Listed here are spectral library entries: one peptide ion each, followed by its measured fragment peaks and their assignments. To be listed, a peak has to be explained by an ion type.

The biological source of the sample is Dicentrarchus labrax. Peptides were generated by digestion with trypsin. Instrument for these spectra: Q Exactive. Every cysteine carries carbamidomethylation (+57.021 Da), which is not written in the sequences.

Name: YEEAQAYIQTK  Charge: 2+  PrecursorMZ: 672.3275
101.071 8 immonium Q
102.055 9 immonium E
129.102 6 y1-H2O+
130.086 4 y1-NH3+
136.076 100 immonium Y
147.113 6 y1+
183.077 4 internal EA-H2O
200.103 11 internal AQ
201.087 3 internal EA
212.103 3 internal QT-H2O
230.113 3 internal QT
230.150 3 y2-H2O+
235.107 5 internal AY
241.083 3 internal EE-H2O
242.150 5 internal IQ
248.160 14 y2+
259.092 5 internal EE
265.118 74 a2+
271.140 4 internal AQA
293.113 53 b2+
311.134 8 internal EAQ-H2O
329.146 4 internal EAQ
348.191 2 internal AYI
358.208 12 y3-H2O+
359.193 16 y3-NH3+
363.165 6 internal QAY
376.219 13 y3+
400.183 3 internal EAQA
404.144 2 b3-H2O+
405.213 4 internal YIQ
422.155 12 b3+
434.203 2 internal AQAY
471.291 3 y4-H2O+
476.252 2 internal QAYI
489.303 20 y4+
493.192 5 b4+
652.367 20 y5+
692.289 3 b6+
723.402 30 y6+
833.451 4 y7-H2O+
834.435 9 y7-NH3+
851.463 10 y7+
922.498 15 y8+
1033.527 4 y9-H2O+
1051.542 15 y9+
P(correct): 0.99

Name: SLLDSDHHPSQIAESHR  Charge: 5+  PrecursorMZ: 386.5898
158.092 4 y1-NH3+
173.129 100 a2+
175.071 3 internal DS-CO
175.119 23 y1+
183.113 8 b2-H2O+
185.092 5 internal PS
200.109 5 y3++
201.123 21 b2+
203.066 3 internal DS
225.098 6 internal SH
229.118 7 internal LD
255.626 4 y4-H2O++
275.125 4 internal HH
295.140 6 internal PSQ-H2O
312.178 10 y2+
313.151 4 internal PSQ
340.125 5 internal SDH
399.210 26 y3+
426.234 3 internal PSQI
455.232 3 y8-H2O++
477.184 7 internal SDHH
510.242 8 y4-H2O+
528.253 30 y4+
581.276 4 y5-H2O+
599.289 47 y5+
712.373 12 y6+
823.405 4 y7-NH3+
840.428 5 y7+
1024.516 8 y9+
P(correct): 0.99

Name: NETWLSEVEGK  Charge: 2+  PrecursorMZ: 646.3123
102.055 70 immonium E
129.102 100 y1-H2O+
130.086 27 y1-NH3+
147.113 73 y1+
159.092 44 immonium W
186.123 20 y2-H2O+
187.108 23 y2-NH3+
204.134 50 y2+
216.098 55 a2+
226.082 48 b2-H2O+
244.093 62 b2+
327.129 26 b3-H2O+
333.177 29 y3+
626.296 22 b5-H2O+
648.319 61 y6+
761.403 67 y7+
947.481 32 y8+
P(correct): 0.99

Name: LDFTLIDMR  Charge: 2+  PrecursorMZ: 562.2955
86.097 100 immonium L/I
104.053 6 immonium M
120.081 51 immonium F
158.093 2 y1-NH3+
175.119 8 y1+
187.144 6 internal TL-CO
197.129 3 internal TL-H2O
199.181 11 internal LI-CO
201.123 15 a2+
215.139 3 internal TL
221.128 4 internal FT-CO
227.175 8 internal LI
229.118 16 b2+
231.113 5 internal FT-H2O
249.123 4 internal FT
289.133 2 y2-NH3+
306.159 54 y2+
346.139 4 internal DFT-H2O
364.148 2 internal DFT
421.187 9 y3+
459.223 5 b4-H2O+
477.234 2 b4+
534.270 14 y4+
647.353 17 y5+
748.401 15 y6+
895.469 10 y7+
1010.492 4 y8+
P(correct): 0.99

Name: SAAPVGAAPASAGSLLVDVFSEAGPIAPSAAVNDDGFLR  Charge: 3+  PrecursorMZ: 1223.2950
254.150 3 internal PVG
256.129 4 internal PAS
268.165 5 internal APV
282.181 9 internal PIA
288.203 3 y2+
325.187 5 internal APVG
327.166 7 b4+
339.203 5 internal AAPV
396.224 8 internal PVGAA
398.239 3 a5+
426.234 7 b5+
465.246 4 b6-H2O+
483.256 5 b6+
492.293 27 y4+
536.283 7 b7-H2O+
554.293 12 b7+
597.334 4 a8+
607.319 21 y5+
625.330 21 b8+
631.313 6 y12++
666.829 3 y13++
771.899 2 y15++
772.397 3 y15++ isotope
793.418 4 b10+
836.389 14 y7+
935.455 9 y8+
951.487 3 b12+
1006.493 10 y9+
1077.531 7 y10+
1164.560 6 y11+
1190.617 2 b15-H2O+
1208.625 5 b15+
1243.612 3 y12-H2O+
1244.594 5 y12-NH3+
1261.617 100 y12+
1321.710 3 b16+
1332.654 29 y13+
1420.779 4 b17+
1445.734 5 y14+
1535.806 3 b18+
1542.790 31 y15+
1599.811 27 y16+
1670.848 11 y17+
1886.927 4 y19+
P(correct): 0.98

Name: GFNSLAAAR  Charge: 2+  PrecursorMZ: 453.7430
86.097 88 immonium L/I
87.056 27 immonium N
112.087 4 immonium R-NH3
115.087 17 internal AA-CO
120.081 71 immonium F
143.081 13 internal AA
157.108 3 y1-H2O+
158.092 6 y1-NH3+
173.128 8 internal SL-CO
174.087 4 internal NS-CO
175.119 29 y1+
177.102 100 a2+
184.072 4 internal NS-H2O
201.123 4 internal SL
202.081 8 internal NS
205.097 17 b2+
214.118 3 internal AAA
229.129 8 y2-NH3+
246.155 9 y2+
262.119 4 internal FN
297.157 3 internal NSL-H2O
301.128 3 b3-H2O+
315.166 5 internal NSL
317.192 15 y3+
342.692 4 y7-H2O++
371.204 4 y4-NH3+
388.161 5 b4-H2O+
388.230 58 y4+
501.314 20 y5+
588.346 23 y6+
685.362 8 y7-NH3+
702.389 21 y7+
P(correct): 0.99